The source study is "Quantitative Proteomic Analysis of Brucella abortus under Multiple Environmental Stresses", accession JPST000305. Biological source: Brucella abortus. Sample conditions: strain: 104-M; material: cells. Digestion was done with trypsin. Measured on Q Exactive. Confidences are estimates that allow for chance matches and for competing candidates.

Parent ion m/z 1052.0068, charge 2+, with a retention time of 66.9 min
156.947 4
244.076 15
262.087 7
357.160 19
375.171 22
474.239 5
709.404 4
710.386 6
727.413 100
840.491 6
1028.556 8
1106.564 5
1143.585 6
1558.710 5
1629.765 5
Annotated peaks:
mz,ion
727.413,y7
840.491,y8 +I
1028.556,y10 +GM
1143.585,y11 +D
1558.710,y14 +NDW
1629.765,y15 +A
262.087,b2 +C(cam)T
375.171,b3 +I
474.239,b4 +V
710.386,y7-NH3
244.076,b2-H2O
357.160,b3-H2O
Best match: C(cam)TIVANDWDGMIPGLQANK (fairly high, 90%)
Formula: C90H143N25O29S2
Theoretical neutral mass: 2101.9925 Da
Error: +3.1 ppm
Matched intensity: 94%
Bond coverage: 8 of 18
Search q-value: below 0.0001
Protein match: Amino acid ABC transporter, periplasmic amino acid-binding protein (BruAb2_0594, Q578C7)
Organism: Brucella abortus